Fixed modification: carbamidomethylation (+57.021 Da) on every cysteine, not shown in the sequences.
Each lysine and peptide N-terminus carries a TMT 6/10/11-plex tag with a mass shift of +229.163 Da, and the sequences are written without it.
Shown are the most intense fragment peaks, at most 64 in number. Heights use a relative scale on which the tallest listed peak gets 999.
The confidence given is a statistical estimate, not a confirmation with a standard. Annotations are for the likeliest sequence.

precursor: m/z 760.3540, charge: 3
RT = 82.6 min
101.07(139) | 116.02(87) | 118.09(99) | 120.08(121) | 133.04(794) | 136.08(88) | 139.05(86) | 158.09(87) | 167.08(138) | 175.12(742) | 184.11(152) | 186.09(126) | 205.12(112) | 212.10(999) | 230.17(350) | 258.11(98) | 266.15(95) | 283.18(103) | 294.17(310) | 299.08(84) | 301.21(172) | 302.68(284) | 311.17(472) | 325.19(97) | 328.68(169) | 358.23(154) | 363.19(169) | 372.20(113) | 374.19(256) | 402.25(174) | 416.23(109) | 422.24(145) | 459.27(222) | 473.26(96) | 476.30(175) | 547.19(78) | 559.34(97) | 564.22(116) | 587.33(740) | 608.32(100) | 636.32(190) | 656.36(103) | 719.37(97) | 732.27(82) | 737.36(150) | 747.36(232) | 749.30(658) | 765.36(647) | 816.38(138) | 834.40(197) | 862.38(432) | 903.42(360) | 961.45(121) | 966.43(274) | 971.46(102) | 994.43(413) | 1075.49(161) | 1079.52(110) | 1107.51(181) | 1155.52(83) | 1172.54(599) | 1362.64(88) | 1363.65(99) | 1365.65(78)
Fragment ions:
101.07  imm. Q
133.04  imm. C(cam)
158.09  y1-17
175.12  y1
230.17  intact tag
301.21  b1
311.17  int PNV
325.19  int LPN
402.25  b2
459.27  b3
547.19  y4-17
559.34  a4
564.22  y4
587.33  b4
719.37  a5
732.27  y6-17
747.36  b5
749.30  y6
816.38  b6-18
834.40  b6
862.38  y7
961.45  y8
966.43  a7
994.43  b7
1075.49  y9
1079.52  a8
1107.51  b8
1155.52  y10-17
1172.54  y10
Suggested sequence: ATGQCSCLPNVIGQNCDR 99%
Monoisotopic mass: 2278.0456 Da
Backbone bonds with an ion: 14 of 17
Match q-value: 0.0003
Source protein: Laminin subunit beta-1 (Lamb1, P02469)
Neutral mass: 2278.040 Da
Order not shown by the fragments: G13-Q14, N15-D17

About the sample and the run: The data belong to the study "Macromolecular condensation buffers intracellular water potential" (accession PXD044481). Organism(s): Mus musculus. Recorded for this sample: material: primary lung fibroblasts; tmt channels: control, hypoosmotic, hyperosmotic, low temperature, high temperature (duplicates) mixed in one run. Peptides were generated by digestion with trypsin. Run on Q Exactive, fragmented with HCD.